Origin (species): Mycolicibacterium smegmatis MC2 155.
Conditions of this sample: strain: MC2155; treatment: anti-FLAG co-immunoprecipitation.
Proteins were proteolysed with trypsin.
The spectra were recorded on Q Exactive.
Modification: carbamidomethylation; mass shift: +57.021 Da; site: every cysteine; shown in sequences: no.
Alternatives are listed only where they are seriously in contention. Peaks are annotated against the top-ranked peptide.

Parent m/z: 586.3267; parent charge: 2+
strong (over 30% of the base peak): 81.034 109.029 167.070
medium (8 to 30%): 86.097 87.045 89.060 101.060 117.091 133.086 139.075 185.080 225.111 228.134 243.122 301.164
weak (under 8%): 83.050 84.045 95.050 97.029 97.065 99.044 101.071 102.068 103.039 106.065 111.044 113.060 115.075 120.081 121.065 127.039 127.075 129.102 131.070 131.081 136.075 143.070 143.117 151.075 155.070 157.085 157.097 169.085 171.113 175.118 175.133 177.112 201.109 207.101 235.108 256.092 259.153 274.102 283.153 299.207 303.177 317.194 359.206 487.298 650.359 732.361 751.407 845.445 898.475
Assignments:
- 84.045: Imm-Q-NH3
- 86.097: Imm-L/I
- 101.071: Imm-Q
- 129.102: a2
- 157.097: b2
- 175.118: y1
- 228.134: b3
- 303.177: y3
- 732.361: y7
- 845.445: y8
Best hit: GVAVLSQVDGAR
Certainty: 0.90
Alternatives: n/a
Molecular formula: C49H86N16O17
Precursor error: +2.7 ppm
Matched intensity: 11%
Observed mass: 1170.639 Da